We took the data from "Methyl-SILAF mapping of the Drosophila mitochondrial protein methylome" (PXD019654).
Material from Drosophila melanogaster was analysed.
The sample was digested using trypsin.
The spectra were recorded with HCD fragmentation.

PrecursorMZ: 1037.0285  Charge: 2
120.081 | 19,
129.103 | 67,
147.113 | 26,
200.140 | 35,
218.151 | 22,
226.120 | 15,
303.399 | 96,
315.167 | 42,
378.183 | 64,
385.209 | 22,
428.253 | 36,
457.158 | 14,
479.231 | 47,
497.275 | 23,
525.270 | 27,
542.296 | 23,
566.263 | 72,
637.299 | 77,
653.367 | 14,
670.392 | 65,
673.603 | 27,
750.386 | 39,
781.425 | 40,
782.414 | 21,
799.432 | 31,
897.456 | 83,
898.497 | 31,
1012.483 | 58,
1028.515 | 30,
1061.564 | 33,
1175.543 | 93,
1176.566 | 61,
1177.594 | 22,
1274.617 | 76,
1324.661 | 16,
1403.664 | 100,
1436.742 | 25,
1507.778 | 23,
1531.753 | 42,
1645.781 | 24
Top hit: AKDLNKEVYDFLASTC(cam)AK
Estimated probability: 0.99
Theoretical neutral mass: 2072.0248 Da
Error: +8.5 ppm
Share of listed intensity explained: 82%
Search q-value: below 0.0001
Source protein: Aconitate hydratase, mitochondrial (mAcon1, Q9VIE8)
Order not fixed by the main ion series: A1-K2
Identified fragments:
y12	1403.664
y10	1175.543
y8	897.456
y6	637.299
y11	1274.617
y5	566.263
y1-H2O	129.103
b6	670.392
y3	378.183
y9	1012.483
y4	479.231
b3	315.167
y13	1531.753
b7-H2O	781.425
y7	750.386
b4	428.253
b2	200.140
b9	1061.564
b7	799.432
b8	898.497
precursor-NH3++	1028.515
b5-NH3	525.270
y1	147.113
b12	1436.742
y14	1645.781
b13	1507.778
b5	542.296
y2	218.151
b7-NH3	782.414
immonium F	120.081
b6-NH3	653.367